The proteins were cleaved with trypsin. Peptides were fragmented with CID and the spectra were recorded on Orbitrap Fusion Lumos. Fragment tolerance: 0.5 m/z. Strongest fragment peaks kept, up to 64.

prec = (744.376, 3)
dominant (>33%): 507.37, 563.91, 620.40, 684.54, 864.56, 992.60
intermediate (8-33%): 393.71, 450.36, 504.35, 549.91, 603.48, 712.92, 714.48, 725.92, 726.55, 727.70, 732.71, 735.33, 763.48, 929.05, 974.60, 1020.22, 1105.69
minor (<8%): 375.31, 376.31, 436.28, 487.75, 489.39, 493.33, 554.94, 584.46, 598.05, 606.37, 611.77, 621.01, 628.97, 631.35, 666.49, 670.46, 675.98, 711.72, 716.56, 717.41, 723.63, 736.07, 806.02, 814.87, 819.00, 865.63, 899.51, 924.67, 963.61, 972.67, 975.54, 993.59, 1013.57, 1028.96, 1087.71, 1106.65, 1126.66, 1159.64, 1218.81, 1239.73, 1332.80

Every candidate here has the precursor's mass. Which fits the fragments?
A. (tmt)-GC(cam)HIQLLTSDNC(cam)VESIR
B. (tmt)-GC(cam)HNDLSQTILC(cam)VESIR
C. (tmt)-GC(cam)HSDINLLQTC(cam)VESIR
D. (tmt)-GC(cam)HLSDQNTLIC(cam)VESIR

Answer: C
Matched b and y ions: 14 for A, 14 for B, 27 for C and 15 for D.

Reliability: very high, 99%
Assigned peaks: 375.31 (y3), 504.35 (y4), 603.48 (y5), 763.48 (y6), 864.56 (y7), 992.60 (y8), 1105.69 (y9), 1218.81 (y10), 1332.80 (y11), 723.63 (y12^2), 584.46 (b3), 393.71 (b5^2), 899.51 (b6), 450.36 (b6^2), 1013.57 (b7), 507.37 (b7^2), 1126.66 (b8), 563.91 (b8^2), 1239.73 (b9), 620.40 (b9^2), 684.54 (b10^2), 735.33 (b11^2), 929.05 (b14^2), 972.67 (b15^2), 974.60 (y8-H2O), 714.48 (y12-H2O^2), 725.92 (b11-H2O^2), 806.02 (b12-H2O^2), 1020.22 (b16-H2O^2), 865.63 (y7 iso1), 993.59 (y8 iso1), 1106.65 (y9 iso1)